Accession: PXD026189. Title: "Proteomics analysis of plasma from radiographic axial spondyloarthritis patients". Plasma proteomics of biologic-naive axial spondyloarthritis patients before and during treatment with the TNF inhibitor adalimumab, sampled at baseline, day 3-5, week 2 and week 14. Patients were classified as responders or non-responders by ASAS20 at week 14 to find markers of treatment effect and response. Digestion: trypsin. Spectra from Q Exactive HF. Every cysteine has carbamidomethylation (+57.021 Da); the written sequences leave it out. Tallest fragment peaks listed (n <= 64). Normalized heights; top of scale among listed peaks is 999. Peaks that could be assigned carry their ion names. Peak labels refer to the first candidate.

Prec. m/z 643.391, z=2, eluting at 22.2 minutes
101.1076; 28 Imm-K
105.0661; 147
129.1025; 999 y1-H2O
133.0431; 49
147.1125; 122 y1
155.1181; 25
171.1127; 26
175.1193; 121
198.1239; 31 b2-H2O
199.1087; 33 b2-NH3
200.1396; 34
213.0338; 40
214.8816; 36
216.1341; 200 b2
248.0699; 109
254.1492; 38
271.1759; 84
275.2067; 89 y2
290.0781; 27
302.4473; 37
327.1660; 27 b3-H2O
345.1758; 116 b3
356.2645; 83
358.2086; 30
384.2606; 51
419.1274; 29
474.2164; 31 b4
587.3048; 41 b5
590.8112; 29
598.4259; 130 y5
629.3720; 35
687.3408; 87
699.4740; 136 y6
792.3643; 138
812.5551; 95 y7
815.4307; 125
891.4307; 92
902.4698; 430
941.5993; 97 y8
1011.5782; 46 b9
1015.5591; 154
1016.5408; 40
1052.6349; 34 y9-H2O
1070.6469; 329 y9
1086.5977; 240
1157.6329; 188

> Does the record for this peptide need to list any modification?
Yes. The peptide carries the following: deamidation on Q4.

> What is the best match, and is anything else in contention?
SKEQ[+0.9840]LTPLIKK (99%)

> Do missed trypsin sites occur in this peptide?
The peptide has 2, after K2 and K10.